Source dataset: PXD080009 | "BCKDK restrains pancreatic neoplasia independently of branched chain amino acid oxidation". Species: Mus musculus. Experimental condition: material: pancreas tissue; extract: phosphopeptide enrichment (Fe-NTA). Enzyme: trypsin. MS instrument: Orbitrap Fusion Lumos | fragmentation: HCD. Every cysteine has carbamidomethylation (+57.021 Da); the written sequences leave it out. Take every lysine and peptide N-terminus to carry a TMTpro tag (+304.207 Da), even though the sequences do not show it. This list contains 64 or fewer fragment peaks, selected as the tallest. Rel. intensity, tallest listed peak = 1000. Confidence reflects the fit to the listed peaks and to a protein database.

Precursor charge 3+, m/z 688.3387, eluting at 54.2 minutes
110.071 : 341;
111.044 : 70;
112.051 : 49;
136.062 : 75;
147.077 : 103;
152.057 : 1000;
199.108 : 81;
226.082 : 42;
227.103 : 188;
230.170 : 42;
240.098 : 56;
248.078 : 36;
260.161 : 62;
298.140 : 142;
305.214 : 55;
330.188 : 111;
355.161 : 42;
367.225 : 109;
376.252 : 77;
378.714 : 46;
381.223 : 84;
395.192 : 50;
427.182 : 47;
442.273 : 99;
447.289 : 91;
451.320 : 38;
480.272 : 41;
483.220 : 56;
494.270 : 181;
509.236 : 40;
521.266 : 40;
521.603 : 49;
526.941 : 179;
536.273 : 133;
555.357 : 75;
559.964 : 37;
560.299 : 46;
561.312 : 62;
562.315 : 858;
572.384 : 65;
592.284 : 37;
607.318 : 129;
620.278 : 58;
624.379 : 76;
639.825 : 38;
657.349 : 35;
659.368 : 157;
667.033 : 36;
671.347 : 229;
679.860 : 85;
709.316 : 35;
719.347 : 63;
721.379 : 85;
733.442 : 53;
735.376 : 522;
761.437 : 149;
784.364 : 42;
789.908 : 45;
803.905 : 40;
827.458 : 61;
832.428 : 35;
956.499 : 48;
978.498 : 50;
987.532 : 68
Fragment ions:
mz,ion
147.077,y1
260.161,y2
978.498,y8
442.273,b1
555.357,b2
784.364,b10++
607.318,y5-NH3
735.376,y6-NH3
624.379,b3-H3PO4
761.437,b4-H3PO4
381.223,b4-H3PO4++
987.532,b6-H3PO4
494.270,b6-H3PO4++
671.347,b9-H3PO4++
803.905,b11-H3PO4++
355.161,int PEQ
483.220,int PEQQ
620.278,int PEQQH
709.316,int PEPEQQ
719.347,int PEQQHV
110.071,imm. H
305.214,intact tag
Interpretation: HLS(ph)HPEPEQQHVIQ - very strong
Modifications: phosphorylation on S3
Formula: C81[13C]7H137N24[15N]2O29P
Precursor error: -0.7 ppm
Explained intensity: 36%
Bonds covered: 6 of 13
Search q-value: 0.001
Source protein: Apoptotic chromatin condensation inducer in the nucleus (Acin1, Q9JIX8)
Location: 708-721
Species: Mus musculus